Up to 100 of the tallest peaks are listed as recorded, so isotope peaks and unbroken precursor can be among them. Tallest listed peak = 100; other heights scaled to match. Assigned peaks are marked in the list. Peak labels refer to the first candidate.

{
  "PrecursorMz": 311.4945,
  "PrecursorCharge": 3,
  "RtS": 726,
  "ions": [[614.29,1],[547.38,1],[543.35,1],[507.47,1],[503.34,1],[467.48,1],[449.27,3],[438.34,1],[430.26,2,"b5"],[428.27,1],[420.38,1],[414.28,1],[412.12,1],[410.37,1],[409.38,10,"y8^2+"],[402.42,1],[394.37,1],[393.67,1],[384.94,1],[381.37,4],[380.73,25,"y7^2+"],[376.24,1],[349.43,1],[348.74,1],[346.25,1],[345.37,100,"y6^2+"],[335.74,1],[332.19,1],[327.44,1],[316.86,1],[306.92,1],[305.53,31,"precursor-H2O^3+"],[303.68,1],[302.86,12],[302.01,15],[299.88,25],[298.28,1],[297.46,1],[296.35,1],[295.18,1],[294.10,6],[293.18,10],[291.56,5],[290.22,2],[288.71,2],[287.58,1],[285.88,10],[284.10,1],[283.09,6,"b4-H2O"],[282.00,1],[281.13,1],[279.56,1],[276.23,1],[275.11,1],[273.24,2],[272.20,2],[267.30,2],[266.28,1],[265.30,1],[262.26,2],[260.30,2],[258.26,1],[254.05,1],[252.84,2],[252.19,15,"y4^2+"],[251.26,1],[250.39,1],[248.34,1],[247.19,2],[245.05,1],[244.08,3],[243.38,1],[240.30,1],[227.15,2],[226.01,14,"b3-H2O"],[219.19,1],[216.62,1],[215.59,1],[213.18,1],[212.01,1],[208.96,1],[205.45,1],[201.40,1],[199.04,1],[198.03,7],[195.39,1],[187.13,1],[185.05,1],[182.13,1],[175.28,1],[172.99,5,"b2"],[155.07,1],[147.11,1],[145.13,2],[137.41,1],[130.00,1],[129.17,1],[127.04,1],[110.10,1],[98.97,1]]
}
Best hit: DGAGELKDK - secure
PTMs: none
Precursor error: +0.6 ppm
Matched intensity: 56%
Backbone bonds with an ion: 4 of 8
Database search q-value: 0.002
Neutral mass: 931.462 Da
Order not fixed by the main ion series: G4-E5, L6-K9

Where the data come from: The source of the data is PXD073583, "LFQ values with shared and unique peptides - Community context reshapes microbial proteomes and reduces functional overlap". The sample: medium: YCFA medium. Enzymatic digestion was performed using trypsin. The fragments were produced by CID. Expect fragment mass errors of up to 0.5 m/z.